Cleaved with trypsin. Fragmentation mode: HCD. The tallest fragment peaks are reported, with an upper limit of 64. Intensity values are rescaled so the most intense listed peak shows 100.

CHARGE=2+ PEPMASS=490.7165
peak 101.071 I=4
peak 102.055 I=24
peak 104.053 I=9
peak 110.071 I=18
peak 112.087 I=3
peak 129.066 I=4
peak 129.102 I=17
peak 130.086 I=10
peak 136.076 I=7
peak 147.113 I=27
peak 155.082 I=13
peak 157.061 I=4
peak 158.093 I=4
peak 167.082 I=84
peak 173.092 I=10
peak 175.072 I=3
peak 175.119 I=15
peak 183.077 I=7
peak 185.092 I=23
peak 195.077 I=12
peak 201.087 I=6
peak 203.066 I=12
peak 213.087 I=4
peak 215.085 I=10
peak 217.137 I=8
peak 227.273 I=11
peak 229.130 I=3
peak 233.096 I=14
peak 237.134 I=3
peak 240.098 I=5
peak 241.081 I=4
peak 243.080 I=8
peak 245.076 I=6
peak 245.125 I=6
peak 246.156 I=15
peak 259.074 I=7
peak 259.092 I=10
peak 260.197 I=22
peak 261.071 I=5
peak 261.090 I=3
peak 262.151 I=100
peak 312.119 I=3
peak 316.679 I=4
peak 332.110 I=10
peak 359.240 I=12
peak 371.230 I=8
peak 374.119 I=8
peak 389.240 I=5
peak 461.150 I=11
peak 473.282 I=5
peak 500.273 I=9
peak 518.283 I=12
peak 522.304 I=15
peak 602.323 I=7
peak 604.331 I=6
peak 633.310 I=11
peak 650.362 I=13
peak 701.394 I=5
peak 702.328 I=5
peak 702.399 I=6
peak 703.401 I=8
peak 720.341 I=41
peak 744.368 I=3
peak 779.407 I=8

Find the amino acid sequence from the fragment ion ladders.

The uncharged mass of the precursor at m/z 490.7165 (2+) is 979.418 Da.

y series, read from the C-terminus, starting from water plus a proton (19.018):
y1 147.113: +128.095 = K
y2 260.197: +113.084 = L/I
y3 389.240: +129.043 = E
y4 518.283: +129.043 = E
y5 633.310: +115.027 = D
y6 720.341: +87.031 = S
The gap from the last y ion to the whole peptide (MH+) is 260.08, which corresponds to a mass that would fit E + M

Partial sequence: [260.08]SDEELK. Any L could be I.

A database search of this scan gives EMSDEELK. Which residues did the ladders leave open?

- EM: calculated 260.083, observed 260.08
Total: 979.417 Da calculated, 979.418 Da from the precursor.

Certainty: very strong
Matched peaks: 102.055 = a1, 104.053 = imm M, 129.102 = y1-H2O, 130.086 = y1-NH3, 147.113 = y1, 233.096 = a2, 243.080 = b2-H2O, 260.197 = y2, 261.090 = b2, 332.110 = internal-SDE, 371.230 = y3-H2O, 374.119 = internal-DEE, 389.240 = y3, 461.150 = internal-SDEE, 500.273 = y4-H2O, 518.283 = y4, 633.310 = y5, 702.328 = y6-H2O, 720.341 = y6